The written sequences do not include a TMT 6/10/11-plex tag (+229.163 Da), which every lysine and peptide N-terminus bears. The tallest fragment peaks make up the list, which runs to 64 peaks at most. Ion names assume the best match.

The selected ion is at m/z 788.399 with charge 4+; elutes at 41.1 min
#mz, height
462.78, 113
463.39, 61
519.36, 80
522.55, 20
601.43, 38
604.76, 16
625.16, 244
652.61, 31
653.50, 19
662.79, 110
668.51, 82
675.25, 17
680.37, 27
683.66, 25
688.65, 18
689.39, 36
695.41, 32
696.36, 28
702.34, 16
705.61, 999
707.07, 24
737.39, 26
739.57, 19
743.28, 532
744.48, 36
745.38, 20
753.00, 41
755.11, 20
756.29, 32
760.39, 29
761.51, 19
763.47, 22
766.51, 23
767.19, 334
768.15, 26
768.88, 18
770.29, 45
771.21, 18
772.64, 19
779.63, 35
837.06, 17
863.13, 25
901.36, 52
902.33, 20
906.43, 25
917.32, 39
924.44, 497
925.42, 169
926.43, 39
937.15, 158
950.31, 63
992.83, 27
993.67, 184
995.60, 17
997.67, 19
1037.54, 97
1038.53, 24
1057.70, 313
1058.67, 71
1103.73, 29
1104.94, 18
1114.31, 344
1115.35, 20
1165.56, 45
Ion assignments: 680.37: y5, 924.44: y7, 462.78: y7++, 1037.54: y8, 519.36: y8++, 1165.56: y9, 695.41: b9++, 937.15: b14++, 625.16: b14+++, 993.67: b15++, 662.79: b15+++, 1057.70: b16++, 705.61: b16+++, 1114.31: b17++, 743.28: b17+++, 906.43: y7-H2O, 925.42: y7 isotope, 1038.53: y8 isotope
Possible identities:
* DQHDTFFLRDPAEALQLPM(ox)DYVQR: very high
Elemental formula: C137[13C]4H213N36[15N]O43S
Calculated mass: 3149.5443 Da
Share of listed intensity explained: 71%
From protein: Phenylalanine--tRNA ligase alpha subunit (FARSA, Q9Y285)
Protein positions: 272-295
Neutral mass: 3149.567 Da

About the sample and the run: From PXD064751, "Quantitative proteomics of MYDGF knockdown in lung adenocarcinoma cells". The biological material was derived from Homo sapiens. The peptides result from digestion with trypsin. Data were collected with CID fragmentation on Orbitrap Fusion Lumos. Low-resolution MS/MS; allow 0.5 m/z on fragment masses.